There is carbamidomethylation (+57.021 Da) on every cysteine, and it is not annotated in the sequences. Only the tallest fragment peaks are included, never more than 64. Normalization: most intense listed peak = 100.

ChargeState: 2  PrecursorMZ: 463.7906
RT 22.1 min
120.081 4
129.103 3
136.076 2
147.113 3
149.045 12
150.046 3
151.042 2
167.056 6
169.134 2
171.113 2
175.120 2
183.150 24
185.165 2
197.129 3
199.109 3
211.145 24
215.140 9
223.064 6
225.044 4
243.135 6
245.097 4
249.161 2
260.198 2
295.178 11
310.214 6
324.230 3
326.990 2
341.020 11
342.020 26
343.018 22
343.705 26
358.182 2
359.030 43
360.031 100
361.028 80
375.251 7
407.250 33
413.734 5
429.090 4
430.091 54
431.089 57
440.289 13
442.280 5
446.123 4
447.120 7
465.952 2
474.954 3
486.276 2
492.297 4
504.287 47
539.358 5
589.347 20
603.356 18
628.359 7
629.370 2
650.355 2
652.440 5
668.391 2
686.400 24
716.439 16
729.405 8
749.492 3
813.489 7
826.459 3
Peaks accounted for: y(1)-H2O = 129.103, y(1) = 147.113, a(2) = 183.150, b(2) = 211.145, y(2) = 260.198, int PLV = 310.214, b(3) = 324.230, int PM[Oxidation]L = 358.182, y(7)-CH4SO^2 = 375.251, y(7)^2 = 407.250, y(4)-CH4SO = 440.289, y(4)-H2O = 486.276, y(4) = 504.287, y(5)-CH4SO = 539.358, y(5) = 603.356, y(6)-CH4SO = 652.440, y(6) = 716.439, y(7)-CH4SO = 749.492, y(7) = 813.489
Plausible peptides:
#1 LPLVPM[Oxidation]LK 99%
Modifications: oxidation on M6 | Molecular formula: C44H79N9O10S | Explained intensity: 27% | Measured neutral mass: 925.567 Da

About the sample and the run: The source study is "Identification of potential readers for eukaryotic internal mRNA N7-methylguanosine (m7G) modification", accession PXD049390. The sample was obtained from Homo sapiens. Sample conditions: strain: HepG2; material: cell lysate; extract: biotinylated RNA probe streptavidin pull-down; fraction: gel band 03. The proteins had been digested by trypsin. Data were collected on Orbitrap Fusion Lumos.